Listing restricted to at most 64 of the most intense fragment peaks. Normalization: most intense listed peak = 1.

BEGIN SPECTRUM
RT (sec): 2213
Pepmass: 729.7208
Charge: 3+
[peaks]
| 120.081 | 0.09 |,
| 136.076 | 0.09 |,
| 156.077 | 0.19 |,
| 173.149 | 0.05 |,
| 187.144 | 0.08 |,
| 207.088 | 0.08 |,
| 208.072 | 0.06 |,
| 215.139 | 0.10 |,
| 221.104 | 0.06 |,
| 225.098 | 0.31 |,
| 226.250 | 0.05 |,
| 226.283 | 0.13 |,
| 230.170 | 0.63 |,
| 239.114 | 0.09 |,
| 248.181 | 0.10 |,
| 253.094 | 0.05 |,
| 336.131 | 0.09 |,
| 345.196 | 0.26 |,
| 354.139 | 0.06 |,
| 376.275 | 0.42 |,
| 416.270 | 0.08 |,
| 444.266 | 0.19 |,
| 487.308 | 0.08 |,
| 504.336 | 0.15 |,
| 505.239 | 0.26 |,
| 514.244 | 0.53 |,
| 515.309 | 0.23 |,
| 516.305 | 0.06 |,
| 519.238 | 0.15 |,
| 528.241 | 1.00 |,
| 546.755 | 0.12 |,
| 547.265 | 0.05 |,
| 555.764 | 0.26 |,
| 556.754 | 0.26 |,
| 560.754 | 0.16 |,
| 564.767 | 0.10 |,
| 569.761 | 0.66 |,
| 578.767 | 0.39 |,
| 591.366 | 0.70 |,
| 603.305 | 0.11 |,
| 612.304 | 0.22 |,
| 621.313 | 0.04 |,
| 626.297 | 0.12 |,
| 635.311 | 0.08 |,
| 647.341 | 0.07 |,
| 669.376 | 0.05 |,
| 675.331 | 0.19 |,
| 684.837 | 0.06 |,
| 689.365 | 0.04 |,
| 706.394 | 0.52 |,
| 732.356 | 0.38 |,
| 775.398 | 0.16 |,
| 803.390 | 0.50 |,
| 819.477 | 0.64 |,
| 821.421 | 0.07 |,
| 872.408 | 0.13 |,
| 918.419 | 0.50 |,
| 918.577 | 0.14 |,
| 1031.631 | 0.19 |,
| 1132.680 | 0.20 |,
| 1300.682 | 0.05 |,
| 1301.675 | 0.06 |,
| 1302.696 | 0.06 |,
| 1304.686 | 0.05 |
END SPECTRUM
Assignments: 376.28 [y1 +K[TMT6plex]], 504.34 [y2 +Q], 591.37 [y3 +S], 706.39 [y4 +D], 819.48 [y5 +L], 1031.63 [y7 +LV], 1132.68 [y8 +T], 345.20 [b1 +[TMT6plex]-D], 444.27 [b2 +V], 515.31 [b3 +A], 675.33 [b4 +C[Carbamidomethyl]], 732.36 [b5 +G], 803.39 [b6 +A], 918.42 [b7 +N[Deamidated]], 528.24 [b8(2+) +H], 578.77 [b9(2+) +T], 635.31 [b10(2+) +L], 684.84 [b11(2+) +V], 689.37 [y4-NH3], 519.24 [b8-H2O(2+)], 569.76 [b9-H2O(2+)], 626.30 [b10-H2O(2+)], 416.27 [a2], 487.31 [a3], 647.34 [a4], 775.40 [a6], 187.14 [int. TL-CO], 215.14 [int. TL], 221.10 [int. HT-H2O], 225.10 [int. N[Deamidated]H-CO], 239.11 [int. HT], 253.09 [int. N[Deamidated]H], 336.13 [int. N[Deamidated]HT-H2O], 354.14 [int. N[Deamidated]HT], 230.17 [intact tag]
First choice: [TMT6plex]-DVAC[Carbamidomethyl]GAN[Deamidated]HTLVLDSQK[TMT6plex]
ID confidence: secure
Modified residues: a TMT 6/10/11-plex tag on the N-terminus, carbamidomethylation on C4, deamidation on N7 and a TMT 6/10/11-plex tag on K16; Molecular formula: C87[13C]8H157N23[15N]2O31S; Precursor mass error: -0.1 ppm; Cleavages seen: 15 of 15; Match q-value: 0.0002; Source protein: Protein RCC2 (RCC2, Q9P258); Organism: Homo sapiens; Measured neutral mass: 2186.141 Da

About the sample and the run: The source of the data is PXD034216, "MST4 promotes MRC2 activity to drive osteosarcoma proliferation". Material from Homo sapiens was analysed. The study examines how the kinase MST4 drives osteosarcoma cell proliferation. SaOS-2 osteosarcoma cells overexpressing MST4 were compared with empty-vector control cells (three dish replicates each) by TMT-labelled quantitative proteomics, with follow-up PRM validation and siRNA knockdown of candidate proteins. Conditions of this sample: strain: SaOS-2; material: osteosarcoma cells; tmt mix: MST4 overexpression and empty vector control, three replicates each. Enzyme: trypsin. Fragmentation: HCD; instrument: Orbitrap Fusion.